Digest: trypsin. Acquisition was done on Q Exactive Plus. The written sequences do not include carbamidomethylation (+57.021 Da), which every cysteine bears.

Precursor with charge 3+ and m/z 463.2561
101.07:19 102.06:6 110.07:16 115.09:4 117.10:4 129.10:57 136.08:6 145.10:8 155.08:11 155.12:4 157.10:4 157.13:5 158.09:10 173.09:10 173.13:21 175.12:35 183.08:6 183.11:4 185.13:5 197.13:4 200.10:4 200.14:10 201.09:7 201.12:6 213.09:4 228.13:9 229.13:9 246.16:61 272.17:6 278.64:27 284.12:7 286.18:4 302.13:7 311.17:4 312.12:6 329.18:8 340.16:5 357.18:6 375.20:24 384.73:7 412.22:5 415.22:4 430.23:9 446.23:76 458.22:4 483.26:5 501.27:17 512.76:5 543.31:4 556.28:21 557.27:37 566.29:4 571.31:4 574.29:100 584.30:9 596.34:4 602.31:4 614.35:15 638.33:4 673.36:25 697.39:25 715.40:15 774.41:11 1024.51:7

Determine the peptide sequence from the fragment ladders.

The uncharged mass of the precursor at m/z 463.2561 (3+) is 1386.746 Da.

From the C-terminus, the y series, with water plus one proton (19.018) as its origin:
y1 175.12: +156.10 = R
y2 246.16: +71.04 = A
y3 375.20: +129.04 = E
y4 446.23: +71.03 = A
y5 574.29: +128.06 = Q
y6 673.36: +99.07 = V
y7 774.41: +101.05 = T
MH+ minus the last y ion: 613.34 = an unresolved gap

b fragments, read from the N-terminus, starting with one proton (1.007):
b2 200.14: +199.13 = maybe A + K; order not shown
b3 329.18: +129.04 = E
b4 430.23: +101.05 = T
b5 501.27: +71.04 = A
b6 614.35: +113.08 = L/I
b7 715.40: +101.05 = T

Result: {199.13}ETALTVQAEAR, incomplete where a mass is shown. Each L may be isoleucine.

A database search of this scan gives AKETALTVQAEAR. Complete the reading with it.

The gap of 199.13 is AK, calculated 199.132.
Total: 1386.747 Da calculated, 1386.746 Da from the precursor.

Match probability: 99%
Identified fragments:
101.07	imm(Q)
102.06	imm(E)
145.10	internal-TA-CO
155.08	internal-TA-H2O
157.13	internal-AL-CO
158.09	y1-NH3
173.09	internal-TA
173.13	internal-TV-CO
175.12	y1
183.08	internal-AE-H2O
183.11	b2-NH3
185.13	internal-AL
200.10	internal-QA
200.14	b2
201.09	internal-AE
201.12	internal-TV
228.13	internal-VQ
229.13	y2-NH3
246.16	y2
278.64	y5-H2O^2
284.12	internal-ETA-H2O
286.18	internal-TAL
302.13	internal-ETA
311.17	b3-H2O
329.18	b3
357.18	y3-H2O
375.20	y3
412.22	b4-H2O
415.22	internal-ETAL
430.23	b4
446.23	y4
483.26	b5-H2O
501.27	b5
556.28	y5-H2O
557.27	y5-NH3
574.29	y5
596.34	b6-H2O
614.35	b6
673.36	y6
697.39	b7-H2O
715.40	b7
774.41	y7